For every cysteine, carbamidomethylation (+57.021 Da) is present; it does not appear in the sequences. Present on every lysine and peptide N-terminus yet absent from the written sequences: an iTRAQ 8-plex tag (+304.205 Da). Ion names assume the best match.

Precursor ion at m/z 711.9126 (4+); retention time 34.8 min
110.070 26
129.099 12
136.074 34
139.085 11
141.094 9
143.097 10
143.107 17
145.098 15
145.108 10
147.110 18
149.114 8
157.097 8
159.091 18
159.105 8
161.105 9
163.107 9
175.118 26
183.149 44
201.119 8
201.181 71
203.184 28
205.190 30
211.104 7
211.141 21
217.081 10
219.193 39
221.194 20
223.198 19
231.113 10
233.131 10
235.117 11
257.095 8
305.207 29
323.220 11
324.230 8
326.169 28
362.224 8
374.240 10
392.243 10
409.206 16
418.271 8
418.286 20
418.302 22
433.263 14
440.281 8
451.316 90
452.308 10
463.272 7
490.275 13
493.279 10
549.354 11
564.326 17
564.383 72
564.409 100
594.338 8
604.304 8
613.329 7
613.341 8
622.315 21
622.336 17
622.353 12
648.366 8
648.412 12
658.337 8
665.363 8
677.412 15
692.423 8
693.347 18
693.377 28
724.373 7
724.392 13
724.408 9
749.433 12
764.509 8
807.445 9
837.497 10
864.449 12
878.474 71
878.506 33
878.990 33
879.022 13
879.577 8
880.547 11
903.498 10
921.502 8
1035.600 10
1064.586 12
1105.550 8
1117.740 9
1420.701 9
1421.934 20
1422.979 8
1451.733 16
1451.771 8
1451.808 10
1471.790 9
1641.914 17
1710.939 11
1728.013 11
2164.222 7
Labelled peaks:
324.230 int(PLI)
326.169 int(PLD)
392.243 b1
440.281 y5^2
451.316 y1
564.409 y2
594.338 a3
622.336 b3
622.353 y9-NH3^2
693.377 b4
749.433 b11^2
764.509 y4
878.474 b14^2
903.498 b6
1641.914 b13
Top hit: STEAPLIIRPDSGNPLDTVLK
Posterior probability: 0.99
Modified residues: only the fixed ones
Chemical formula: C112[13C]14H214N32[15N]2O39
Calculated mass: 2843.6218 Da
Explained intensity: 25%
Bond coverage: 11 of 20
Organism: Felis catus
Neutral mass: 2843.621 Da

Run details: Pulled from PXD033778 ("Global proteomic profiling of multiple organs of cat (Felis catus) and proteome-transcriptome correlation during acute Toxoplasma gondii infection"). The sample analysed here came from Felis catus. The sample: time: 7 days post-infection. Enzymatic digestion was performed using trypsin. Mass spectrometer: TripleTOF 5600.